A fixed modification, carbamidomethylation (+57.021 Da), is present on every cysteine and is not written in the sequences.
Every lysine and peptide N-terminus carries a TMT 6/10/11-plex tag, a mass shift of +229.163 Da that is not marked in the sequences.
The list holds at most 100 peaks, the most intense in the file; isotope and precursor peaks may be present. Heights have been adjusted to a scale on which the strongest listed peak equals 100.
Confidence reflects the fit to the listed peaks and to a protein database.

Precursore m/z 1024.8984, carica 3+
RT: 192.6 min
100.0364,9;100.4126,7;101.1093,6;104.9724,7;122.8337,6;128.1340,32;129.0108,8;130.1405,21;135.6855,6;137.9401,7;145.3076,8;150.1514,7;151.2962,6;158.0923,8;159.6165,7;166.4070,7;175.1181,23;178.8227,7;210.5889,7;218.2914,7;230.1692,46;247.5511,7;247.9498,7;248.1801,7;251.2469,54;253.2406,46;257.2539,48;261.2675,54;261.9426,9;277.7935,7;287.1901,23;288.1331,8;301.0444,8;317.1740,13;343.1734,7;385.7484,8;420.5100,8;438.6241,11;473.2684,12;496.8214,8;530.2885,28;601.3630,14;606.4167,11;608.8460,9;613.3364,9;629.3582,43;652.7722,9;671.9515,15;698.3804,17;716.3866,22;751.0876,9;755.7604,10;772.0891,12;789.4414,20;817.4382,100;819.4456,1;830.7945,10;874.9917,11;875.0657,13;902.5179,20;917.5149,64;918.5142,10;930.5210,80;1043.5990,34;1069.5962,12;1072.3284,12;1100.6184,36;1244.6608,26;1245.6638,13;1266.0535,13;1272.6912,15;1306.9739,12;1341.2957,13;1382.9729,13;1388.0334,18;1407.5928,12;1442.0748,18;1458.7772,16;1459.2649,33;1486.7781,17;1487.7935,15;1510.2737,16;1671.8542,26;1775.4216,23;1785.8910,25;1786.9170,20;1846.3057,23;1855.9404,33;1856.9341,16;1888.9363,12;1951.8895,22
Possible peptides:
* GWGVSTIIGVAGGGQEISTRPFQLVTGR | 90%
Monoisotopic mass: 3071.6719 Da
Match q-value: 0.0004
Measured neutral mass: 3071.673 Da
Residues whose order the peaks leave open: V10-R20, P21-G27
Marked peaks: 175.1181 = y1 | 917.5149 = y8 | 287.1901 = b1 | 473.2684 = b2 | 530.2885 = b3 | 629.3582 = b4 | 716.3866 = b5 | 817.4382 = b6 | 930.5210 = b7 | 1043.5990 = b8 | 1100.6184 = b9 | 158.0923 = y1-NH3 | 1244.6608 = y11-NH3 | 698.3804 = b5-H2O | 601.3630 = a4 | 789.4414 = a6 | 343.1734 = internal-WGV | 230.1692 = tag ion | 128.1340 = tag reporter | 130.1405 = tag reporter | 918.5142 = y8 iso1 | 1245.6638 = y11-NH3 iso1

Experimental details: Derived from Mytilus galloprovincialis. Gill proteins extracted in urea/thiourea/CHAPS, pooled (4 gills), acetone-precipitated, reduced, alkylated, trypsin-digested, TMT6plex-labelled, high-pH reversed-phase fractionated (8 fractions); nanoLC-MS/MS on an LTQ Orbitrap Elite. Recorded for this sample: run type: fraction series; material: gills; mixed conditions: control, solvent control (acetone) and TDCPP 10 µg/L at 7 and 28 days; extract: high pH reversed-phase peptide fraction; fraction: fraction 8. The digesting enzyme was trypsin. Instrument = LTQ Orbitrap Elite.